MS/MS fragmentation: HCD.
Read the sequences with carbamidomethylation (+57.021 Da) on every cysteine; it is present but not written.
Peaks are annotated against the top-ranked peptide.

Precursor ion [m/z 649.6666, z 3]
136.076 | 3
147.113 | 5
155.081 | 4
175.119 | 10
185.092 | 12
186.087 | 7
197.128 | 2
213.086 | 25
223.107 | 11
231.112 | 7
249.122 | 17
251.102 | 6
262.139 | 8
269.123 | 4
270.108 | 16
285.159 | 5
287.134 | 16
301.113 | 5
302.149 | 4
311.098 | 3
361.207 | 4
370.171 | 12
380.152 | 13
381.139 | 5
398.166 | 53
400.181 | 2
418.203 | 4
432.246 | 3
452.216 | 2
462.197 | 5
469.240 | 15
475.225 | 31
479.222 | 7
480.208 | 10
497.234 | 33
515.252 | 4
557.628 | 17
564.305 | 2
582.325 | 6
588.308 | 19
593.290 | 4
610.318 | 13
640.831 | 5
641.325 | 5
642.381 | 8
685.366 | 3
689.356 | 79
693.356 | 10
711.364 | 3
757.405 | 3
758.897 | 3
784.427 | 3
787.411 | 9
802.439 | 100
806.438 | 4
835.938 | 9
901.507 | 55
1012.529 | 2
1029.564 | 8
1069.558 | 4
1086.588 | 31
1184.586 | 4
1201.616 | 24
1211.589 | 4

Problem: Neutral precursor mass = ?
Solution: Applying (m/z − 1.00728) × 3 yields 1945.978 Da.

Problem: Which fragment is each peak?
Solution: {"175.12": "y1 +R", "418.20": "y3 +NE", "475.23": "y4 +G", "588.31": "y5 +I", "689.36": "y6 +T", "802.44": "y7 +I", "901.51": "y8 +V", "1029.56": "y9 +Q", "1086.59": "y10 +G", "1201.62": "y11 +D", "287.13": "y2-NH3", "784.43": "y7-H2O", "1069.56": "y10-NH3", "1184.59": "y11-NH3", "640.83": "y12-H2O(2+)", "641.33": "y12-NH3(2+)", "185.09": "internal PD-CO", "186.09": "internal GQ", "213.09": "internal PD", "223.11": "internal SY-CO", "251.10": "internal SY", "270.11": "internal PDG", "301.11": "internal DGQ", "398.17": "internal PDGQ", "400.18": "internal DGQV", "497.23": "internal PDGQV", "610.32": "internal PDGQVI", "136.08": "Y immonium"}

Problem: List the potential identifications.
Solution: RSYELPDGQVITIGNER
Posterior probability: 0.99
Not ruled out: n/a

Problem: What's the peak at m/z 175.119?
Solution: It is y1 at m/z 175.119: the last residue (R), charge 1+.